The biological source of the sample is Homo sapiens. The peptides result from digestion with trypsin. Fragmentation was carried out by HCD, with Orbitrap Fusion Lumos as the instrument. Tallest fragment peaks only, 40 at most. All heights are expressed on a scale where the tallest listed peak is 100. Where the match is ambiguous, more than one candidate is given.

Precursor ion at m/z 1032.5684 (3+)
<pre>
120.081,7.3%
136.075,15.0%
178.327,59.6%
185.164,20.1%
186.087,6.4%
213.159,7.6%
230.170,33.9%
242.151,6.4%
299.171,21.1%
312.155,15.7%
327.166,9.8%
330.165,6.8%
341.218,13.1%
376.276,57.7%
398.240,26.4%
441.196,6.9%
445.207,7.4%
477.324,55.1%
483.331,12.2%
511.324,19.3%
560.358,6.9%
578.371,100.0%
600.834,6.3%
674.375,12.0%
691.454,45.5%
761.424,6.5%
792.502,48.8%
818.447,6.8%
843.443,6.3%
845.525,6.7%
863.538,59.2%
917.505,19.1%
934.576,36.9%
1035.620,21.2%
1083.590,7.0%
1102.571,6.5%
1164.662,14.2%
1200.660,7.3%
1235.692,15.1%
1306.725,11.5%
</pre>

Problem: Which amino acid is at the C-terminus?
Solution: The residue is lysine (K).

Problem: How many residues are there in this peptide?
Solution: The peptide has 28 residues.

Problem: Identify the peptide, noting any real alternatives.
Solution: VIQGLYSGVTTVELDTLAAETAATLTTK(+229.16)
Estimated confidence: 0.99
Other possibilities: n/a

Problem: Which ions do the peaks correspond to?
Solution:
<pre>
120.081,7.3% [unknown]
136.075,15.0% [immonium Y]
178.327,59.6% [unknown]
185.164,20.1% [a2+]
186.087,6.4% [int(QG)]
213.159,7.6% [b2+]
230.170,33.9% [intact tag]
242.151,6.4% [int(IQ)]
299.171,21.1% [int(IQG)]
312.155,15.7% [int(TVE-H2O)]
327.166,9.8% [unknown]
330.165,6.8% [int(TVE)]
341.218,13.1% [b3+]
376.276,57.7% [y1+]
398.240,26.4% [b4+]
441.196,6.9% [unknown]
445.207,7.4% [unknown]
477.324,55.1% [y2+]
483.331,12.2% [a5+]
511.324,19.3% [b5+]
560.358,6.9% [y3-H2O+]
578.371,100.0% [y3+]
600.834,6.3% [unknown]
674.375,12.0% [b6+]
691.454,45.5% [y4+]
761.424,6.5% [b7+]
792.502,48.8% [y5+]
818.447,6.8% [b8+]
843.443,6.3% [unknown]
845.525,6.7% [y6-H2O+]
863.538,59.2% [y6+]
917.505,19.1% [b9+]
934.576,36.9% [y7+]
1035.620,21.2% [y8+]
1083.590,7.0% [unknown]
1102.571,6.5% [b11-NH3+]
1164.662,14.2% [y9+]
1200.660,7.3% [b12-H2O+]
1235.692,15.1% [y10+]
1306.725,11.5% [y11+]
</pre>

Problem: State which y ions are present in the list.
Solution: y1, y2, y3, y4, y5, y6, y7, y8, y9, y10 and y11.

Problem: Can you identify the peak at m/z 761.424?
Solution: m/z 761.424 is due to b7+, that is, the first 7 residues (VIQGLYS), charge 1+.